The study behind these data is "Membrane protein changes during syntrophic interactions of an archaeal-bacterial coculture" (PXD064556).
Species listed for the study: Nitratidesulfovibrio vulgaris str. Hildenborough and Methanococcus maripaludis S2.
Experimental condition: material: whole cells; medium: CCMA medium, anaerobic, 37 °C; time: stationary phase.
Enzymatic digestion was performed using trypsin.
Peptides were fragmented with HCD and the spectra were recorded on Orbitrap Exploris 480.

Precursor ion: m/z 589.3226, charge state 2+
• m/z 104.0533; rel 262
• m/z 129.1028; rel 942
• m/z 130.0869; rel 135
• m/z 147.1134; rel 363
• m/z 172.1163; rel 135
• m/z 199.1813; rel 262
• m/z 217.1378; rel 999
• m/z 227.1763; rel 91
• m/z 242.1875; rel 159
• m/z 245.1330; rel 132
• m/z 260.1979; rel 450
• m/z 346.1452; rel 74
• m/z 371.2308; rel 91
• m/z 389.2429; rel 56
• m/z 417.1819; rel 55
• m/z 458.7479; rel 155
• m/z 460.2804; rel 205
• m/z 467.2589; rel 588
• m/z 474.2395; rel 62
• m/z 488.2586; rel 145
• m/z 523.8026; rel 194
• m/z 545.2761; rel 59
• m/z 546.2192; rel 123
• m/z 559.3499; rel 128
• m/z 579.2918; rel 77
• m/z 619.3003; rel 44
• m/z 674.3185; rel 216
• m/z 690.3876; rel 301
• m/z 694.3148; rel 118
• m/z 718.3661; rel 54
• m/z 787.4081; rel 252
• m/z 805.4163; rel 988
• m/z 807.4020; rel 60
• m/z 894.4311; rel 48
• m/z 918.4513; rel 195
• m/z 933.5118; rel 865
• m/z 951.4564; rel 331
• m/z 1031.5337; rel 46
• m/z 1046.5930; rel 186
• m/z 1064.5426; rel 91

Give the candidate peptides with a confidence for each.
MLKDMVAEIK [almost certain]

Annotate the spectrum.
a2 217.1378 | y7 805.4163 | y1-H2O 129.1028 | y8 933.5118 | y8^2 467.2589 | y2 260.1979 | y1 147.1134 | y6 690.3876 | imm M 104.0533 | y7-H2O 787.4081 | y4 460.2804 | b8 918.4513 | y9^2 523.8026 | y9 1046.5930 | y2-H2O 242.1875 | y8-NH3^2 458.7479 | b4 488.2586 | y1-NH3 130.0869 | b2 245.1330 | y5 559.3499 | y3-H2O 371.2308 | int. DMV 346.1452 | int. KDMV 474.2395 | y3 389.2429 | int. DMVA 417.1819 | b6 718.3661 | b9 1031.5337 | b5 619.3003

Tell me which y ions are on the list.
y1, y2, y3, y4, y5, y6, y7, y8 and y9.

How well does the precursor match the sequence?
With a calculated m/z of 589.3196, the error comes to +5.1 ppm.

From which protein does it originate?
Thermosome subunit (H0S71_04300, A0A7J9S155, Methanococcus maripaludis), residues 268 to 277; the same sequence is also encoded elsewhere (other genes: 3).